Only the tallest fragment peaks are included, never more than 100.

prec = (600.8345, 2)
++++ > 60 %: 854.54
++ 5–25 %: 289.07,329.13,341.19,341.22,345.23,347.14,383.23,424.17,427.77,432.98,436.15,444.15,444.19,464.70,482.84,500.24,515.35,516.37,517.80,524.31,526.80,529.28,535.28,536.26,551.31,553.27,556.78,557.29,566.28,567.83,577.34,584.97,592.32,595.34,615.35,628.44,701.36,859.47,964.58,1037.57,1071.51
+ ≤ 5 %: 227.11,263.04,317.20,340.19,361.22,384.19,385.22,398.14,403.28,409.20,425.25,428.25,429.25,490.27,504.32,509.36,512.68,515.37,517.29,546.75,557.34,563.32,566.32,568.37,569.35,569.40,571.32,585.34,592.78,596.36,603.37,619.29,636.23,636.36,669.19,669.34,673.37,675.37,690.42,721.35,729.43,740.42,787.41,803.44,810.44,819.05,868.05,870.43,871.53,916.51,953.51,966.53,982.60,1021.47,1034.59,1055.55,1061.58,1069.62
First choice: MSQPEIIAALK
ID confidence: 99%
Competing matches: nothing close
Molecular formula: C53H93N13O16S | Calculated monoisotopic mass: 1199.6584 Da | Precursor mass error: -3.3 ppm | Backbone bonds with an ion: 7 of 10 | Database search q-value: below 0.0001 | Protein's organism: Brucella abortus | Precursor neutral mass: 1199.654 Da
Matched peaks: 329.13 -> b3-H2O+; 340.19 -> int(PEI); 347.14 -> b3+; 427.77 -> y8++; 444.19 -> b4+; 515.35 -> y5+; 524.31 -> int(PEIIA); 526.80 -> y10-NH3++; 592.32 -> parent-NH3++; 595.34 -> int(PEIIAA); 628.44 -> y6+; 854.54 -> y8+; 870.43 -> b8+; 964.58 -> y9-H2O+; 982.60 -> y9+; 1069.62 -> y10+
Likely also present: NILMIGPTGVGK/2 at m/z 600.34, with 341.22 -> b3+; 585.34 -> b5+; 615.35 -> y7+; 859.47 -> y9+

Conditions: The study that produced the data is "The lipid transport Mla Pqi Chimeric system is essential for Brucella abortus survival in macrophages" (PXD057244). The sample was prepared from Brucella abortus. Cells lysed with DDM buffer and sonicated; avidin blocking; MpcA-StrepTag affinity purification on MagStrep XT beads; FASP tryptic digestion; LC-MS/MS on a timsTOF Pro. Sample details: material: cell lysate; extract: Strep-tag affinity pull-down of MpcA (MagStrep XT beads). Digestion: trypsin. The measurements were made on timsTOF Pro.